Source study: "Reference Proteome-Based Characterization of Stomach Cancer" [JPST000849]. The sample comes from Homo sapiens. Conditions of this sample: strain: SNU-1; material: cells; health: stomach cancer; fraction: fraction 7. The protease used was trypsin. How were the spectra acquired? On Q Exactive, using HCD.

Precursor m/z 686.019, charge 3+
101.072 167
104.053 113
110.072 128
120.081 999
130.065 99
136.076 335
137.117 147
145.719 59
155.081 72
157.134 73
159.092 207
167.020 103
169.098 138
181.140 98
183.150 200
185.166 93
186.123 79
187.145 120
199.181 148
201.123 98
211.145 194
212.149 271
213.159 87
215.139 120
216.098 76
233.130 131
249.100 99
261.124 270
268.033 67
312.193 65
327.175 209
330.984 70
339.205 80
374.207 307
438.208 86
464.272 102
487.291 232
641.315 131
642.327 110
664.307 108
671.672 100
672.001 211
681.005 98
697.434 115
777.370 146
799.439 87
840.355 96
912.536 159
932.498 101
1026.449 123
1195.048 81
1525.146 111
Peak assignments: 212.15 y2; 327.18 y3; 641.32 y5; 211.15 b2; 374.21 b3; 487.29 b4; 697.43 b6; 912.54 b8; 137.12 y1-18; 438.21 y4-17; 183.15 a2; 187.15 internal IT-28; 215.14 internal IT; 216.10 internal TN; 233.13 internal PY-28; 261.12 internal PY; 312.19 internal PIT; 101.07 imm(Q); 120.08 imm(F); 136.08 imm(Y); 159.09 imm(W)
Peptide: IPYLPITNFNQNWQDGK[Label:13C(6)15N(2)]
How sure: 0.99
Other candidates: -
Elemental formula: C89[13C]6H138N22[15N]2O27 | Matched intensity: 59% | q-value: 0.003 | Protein match: Filamin-B (FLNB, O75369) | Protein positions: 153-169 | Protein's organism: Homo sapiens